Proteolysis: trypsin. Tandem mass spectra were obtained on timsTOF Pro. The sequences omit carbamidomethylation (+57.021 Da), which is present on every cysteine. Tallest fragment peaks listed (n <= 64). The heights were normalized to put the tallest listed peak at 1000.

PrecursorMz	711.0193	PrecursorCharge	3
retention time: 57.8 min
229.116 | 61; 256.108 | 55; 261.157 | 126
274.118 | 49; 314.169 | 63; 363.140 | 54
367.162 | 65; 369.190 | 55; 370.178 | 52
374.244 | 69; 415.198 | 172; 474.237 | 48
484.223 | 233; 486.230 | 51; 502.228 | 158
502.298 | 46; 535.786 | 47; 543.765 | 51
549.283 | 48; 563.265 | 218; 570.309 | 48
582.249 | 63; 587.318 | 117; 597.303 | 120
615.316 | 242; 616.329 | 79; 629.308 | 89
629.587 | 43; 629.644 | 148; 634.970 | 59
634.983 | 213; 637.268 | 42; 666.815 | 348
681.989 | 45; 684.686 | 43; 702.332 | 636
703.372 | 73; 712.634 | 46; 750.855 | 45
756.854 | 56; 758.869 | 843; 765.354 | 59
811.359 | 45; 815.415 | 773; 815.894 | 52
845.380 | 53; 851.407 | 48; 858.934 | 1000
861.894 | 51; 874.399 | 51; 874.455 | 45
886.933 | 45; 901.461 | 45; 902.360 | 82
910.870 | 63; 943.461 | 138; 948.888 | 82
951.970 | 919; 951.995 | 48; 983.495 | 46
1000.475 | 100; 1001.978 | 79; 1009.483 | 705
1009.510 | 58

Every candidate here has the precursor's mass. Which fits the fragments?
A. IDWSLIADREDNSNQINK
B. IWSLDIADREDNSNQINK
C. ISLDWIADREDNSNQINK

Candidate A. The b and y ions that match come to 16 for A, 11 for B and 11 for C.

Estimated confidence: 0.99
Assignments: 229.116 b2; 256.108 int(WS-H2O); 261.157 y2; 274.118 int(WS); 374.244 y3; 415.198 b3; 474.237 a4; 484.223 b4-H2O; 502.228 b4; 502.298 y4; 535.786 b9(2+); 587.318 a5; 597.303 b5-H2O; 615.316 b5; 634.983 y16(3+); 666.815 y11(2+); 702.332 y12(2+); 703.372 y6; 758.869 y13(2+); 815.415 y14(2+); 858.934 y15(2+); 943.461 y16-NH3(2+); 951.970 y16(2+); 1000.475 y17-H2O(2+); 1009.483 y17(2+)